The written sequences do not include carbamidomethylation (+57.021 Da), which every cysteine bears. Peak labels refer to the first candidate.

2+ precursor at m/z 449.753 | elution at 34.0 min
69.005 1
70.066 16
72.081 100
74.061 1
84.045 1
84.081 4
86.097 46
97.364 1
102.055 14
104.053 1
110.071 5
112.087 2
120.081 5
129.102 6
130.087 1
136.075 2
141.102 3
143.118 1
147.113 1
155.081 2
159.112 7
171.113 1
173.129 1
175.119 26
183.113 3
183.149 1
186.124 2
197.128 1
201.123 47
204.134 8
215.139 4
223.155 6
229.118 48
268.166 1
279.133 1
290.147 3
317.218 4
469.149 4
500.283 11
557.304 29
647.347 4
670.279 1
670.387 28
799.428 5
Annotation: y1 +R = 175.119 | y2 +D = 290.147 | y4 +PI = 500.283 | y5 +G = 557.304 | y6 +I = 670.387 | y7 +E = 799.428 | b2 +VE = 229.118 | a2 = 201.123 | internal IG-CO = 143.118 | internal GP = 155.081 | internal IG = 171.113 | internal IGP = 268.166 | immonium P = 70.066 | immonium V = 72.081 | immonium E-H2O = 84.045 | immonium L/I = 86.097 | immonium E = 102.055 | immonium R-NH3 = 112.087
Proposed sequence: VEIGPIDR
Estimated confidence: 0.99
PTMs: none
Calculated mass: 897.4920 Da
Matched intensity: 83%
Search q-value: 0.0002
Protein match: DNA mismatch repair protein MutS (mutS, Q9S6P8)
Protein positions: 645-652
Taxon: Escherichia coli
Observed mass: 897.491 Da
Residues the ladder does not order: P5-I6

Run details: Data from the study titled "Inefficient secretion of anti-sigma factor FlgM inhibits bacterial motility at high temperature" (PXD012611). Sample from Escherichia coli. The sample: run type: fraction series; material: cells; pool: peptides of all growth temperatures (37°C and 42°C); extract: high pH reversed-phase peptide fraction. Proteins were cut into peptides with trypsin. Which instrument? Q Exactive.